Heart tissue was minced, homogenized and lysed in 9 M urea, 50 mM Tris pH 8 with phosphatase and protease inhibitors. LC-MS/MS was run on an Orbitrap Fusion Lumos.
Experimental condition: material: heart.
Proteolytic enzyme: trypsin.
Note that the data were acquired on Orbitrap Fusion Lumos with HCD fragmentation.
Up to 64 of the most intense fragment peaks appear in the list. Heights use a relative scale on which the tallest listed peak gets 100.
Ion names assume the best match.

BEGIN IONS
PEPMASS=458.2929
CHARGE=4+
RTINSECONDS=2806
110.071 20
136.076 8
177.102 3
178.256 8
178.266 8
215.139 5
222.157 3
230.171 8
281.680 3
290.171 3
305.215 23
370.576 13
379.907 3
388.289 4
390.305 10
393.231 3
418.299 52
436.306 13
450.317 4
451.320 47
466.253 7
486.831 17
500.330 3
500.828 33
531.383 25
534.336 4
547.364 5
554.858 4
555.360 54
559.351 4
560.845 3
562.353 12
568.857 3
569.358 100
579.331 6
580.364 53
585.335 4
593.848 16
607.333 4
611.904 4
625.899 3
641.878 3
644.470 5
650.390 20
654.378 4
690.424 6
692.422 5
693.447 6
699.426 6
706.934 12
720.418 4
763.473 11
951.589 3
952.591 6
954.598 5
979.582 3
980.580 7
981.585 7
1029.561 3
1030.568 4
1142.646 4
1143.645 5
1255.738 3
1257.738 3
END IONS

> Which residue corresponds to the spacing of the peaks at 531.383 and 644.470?
The step is 113.087; leucine or isoleucine (L/I) has residue mass 113.084 and matches it.

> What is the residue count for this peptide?
10 residues long.

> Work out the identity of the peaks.
569.358 b7^2+, 580.364 y2, 418.299 b1, 451.320 y1, 500.828 b6^2+, 531.383 b2, 305.215 cleaved tag, 110.071 imm H, 650.390 y8^2+, 593.848 y7^2+, 436.306 b5^2+, 562.353 y2-H2O, 706.934 y9^2+, 390.305 a1, 693.447 y3, 690.424 b9^2+, 644.470 b3, 585.335 y7-NH3^2+, 641.878 y8-NH3^2+, 379.907 b7^3+, 625.899 b8^2+, 560.845 b7-NH3^2+, 281.680 y2-H2O^2+

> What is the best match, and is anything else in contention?
[TMTpro]-LIIAREHIEK[TMTpro]
Reliability: confident

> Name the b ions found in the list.
b1, b2, b3, b5, b6, b7, b8 and b9.

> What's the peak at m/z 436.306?
That's b5^2+ at m/z 436.306, in other words the first 5 residues (LIIAR), charge 2+.

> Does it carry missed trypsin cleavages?
1: after R5.

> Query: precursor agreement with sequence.
From the calculated m/z, 458.2919, an error of +2.2 ppm follows.